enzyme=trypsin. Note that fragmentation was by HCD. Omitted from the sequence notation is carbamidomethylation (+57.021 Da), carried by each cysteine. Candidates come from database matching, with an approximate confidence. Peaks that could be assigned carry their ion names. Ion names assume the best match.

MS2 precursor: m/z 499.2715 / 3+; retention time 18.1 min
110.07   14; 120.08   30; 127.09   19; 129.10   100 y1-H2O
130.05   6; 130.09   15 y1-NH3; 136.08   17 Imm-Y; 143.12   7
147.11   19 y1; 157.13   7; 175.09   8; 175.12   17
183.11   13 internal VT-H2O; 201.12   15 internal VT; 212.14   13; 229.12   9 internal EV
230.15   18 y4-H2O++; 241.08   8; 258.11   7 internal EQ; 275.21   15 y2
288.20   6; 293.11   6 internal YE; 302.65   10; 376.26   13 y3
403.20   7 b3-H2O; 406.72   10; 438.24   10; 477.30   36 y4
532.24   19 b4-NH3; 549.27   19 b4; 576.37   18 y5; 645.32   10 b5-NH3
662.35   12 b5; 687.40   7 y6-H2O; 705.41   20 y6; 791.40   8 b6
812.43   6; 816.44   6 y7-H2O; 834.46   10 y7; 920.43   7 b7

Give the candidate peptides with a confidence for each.
KYEQLEEVTTKK - 99%

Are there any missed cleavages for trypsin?
The sequence shows 2: after K1 and K11.

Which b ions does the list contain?
b4, b5, b6 and b7.